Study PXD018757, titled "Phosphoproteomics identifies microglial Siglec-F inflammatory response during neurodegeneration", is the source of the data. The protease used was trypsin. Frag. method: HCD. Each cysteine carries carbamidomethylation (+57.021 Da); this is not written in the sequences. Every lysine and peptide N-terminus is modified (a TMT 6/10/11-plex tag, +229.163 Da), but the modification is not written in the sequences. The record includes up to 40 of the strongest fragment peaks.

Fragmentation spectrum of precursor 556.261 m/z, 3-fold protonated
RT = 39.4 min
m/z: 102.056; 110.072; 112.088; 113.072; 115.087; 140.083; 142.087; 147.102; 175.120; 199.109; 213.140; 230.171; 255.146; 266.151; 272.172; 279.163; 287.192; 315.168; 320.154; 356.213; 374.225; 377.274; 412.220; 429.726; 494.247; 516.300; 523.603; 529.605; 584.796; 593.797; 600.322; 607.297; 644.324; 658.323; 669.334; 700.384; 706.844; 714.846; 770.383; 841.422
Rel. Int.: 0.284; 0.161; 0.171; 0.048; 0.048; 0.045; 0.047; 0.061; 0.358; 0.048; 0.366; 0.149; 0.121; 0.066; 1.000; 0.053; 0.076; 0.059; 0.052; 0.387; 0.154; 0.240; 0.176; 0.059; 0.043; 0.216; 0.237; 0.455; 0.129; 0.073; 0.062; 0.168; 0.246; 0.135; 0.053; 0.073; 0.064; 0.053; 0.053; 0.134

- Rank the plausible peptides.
  * GS(ph)PEEATEREPR	very high

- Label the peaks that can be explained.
  175.120 -> y1 +R, 272.172 -> y2 +P, 279.163 -> y4^2 +RE, 429.726 -> y7^2 +ATE, 494.247 -> y8^2 +E, 607.297 -> y10^2 +PE, 287.192 -> b1 +G, 255.146 -> y2-17, 669.334 -> y5-17, 770.383 -> y6-17, 841.422 -> y7-17, 356.213 -> b2-98, 584.796 -> b9-98^2, 523.603 -> precursor-98^3, 102.056 -> imm. E, 112.088 -> imm. R-17, 230.171 -> intact tag

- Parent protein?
  Voltage-dependent N-type calcium channel subunit alpha-1B (Cacna1b, O55017), residues 914 to 925.

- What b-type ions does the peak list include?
  b1.

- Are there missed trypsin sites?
  1, after R9.